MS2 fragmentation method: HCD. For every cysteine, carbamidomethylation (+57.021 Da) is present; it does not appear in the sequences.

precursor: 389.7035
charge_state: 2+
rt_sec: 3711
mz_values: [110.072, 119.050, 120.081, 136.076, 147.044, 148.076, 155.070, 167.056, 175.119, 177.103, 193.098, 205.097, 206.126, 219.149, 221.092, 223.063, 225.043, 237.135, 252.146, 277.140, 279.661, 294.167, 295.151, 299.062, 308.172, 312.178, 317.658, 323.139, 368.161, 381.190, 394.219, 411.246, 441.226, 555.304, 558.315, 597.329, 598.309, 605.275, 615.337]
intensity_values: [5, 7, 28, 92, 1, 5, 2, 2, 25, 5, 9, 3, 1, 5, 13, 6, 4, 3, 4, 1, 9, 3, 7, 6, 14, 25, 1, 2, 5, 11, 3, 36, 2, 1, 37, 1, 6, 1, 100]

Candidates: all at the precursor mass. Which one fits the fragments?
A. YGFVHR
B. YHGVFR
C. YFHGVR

A, sequence YGFVHR.

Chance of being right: 0.98
What each peak is: [(615.337, "y5"), (136.076, "Y immonium"), (558.315, "y4"), (411.246, "y3"), (120.081, "F immonium"), (312.178, "y2"), (175.119, "y1"), (308.172, "y5++"), (221.092, "b2"), (381.190, "prec-NH3++"), (279.661, "y4++"), (193.098, "a2"), (295.151, "y2-NH3"), (598.309, "y5-NH3"), (110.072, "H immonium"), (368.161, "b3"), (177.103, "int. GF-CO"), (294.167, "y2-H2O"), (205.097, "int. GF"), (237.135, "int. VH"), (394.219, "y3-NH3"), (441.226, "int. GFVH")]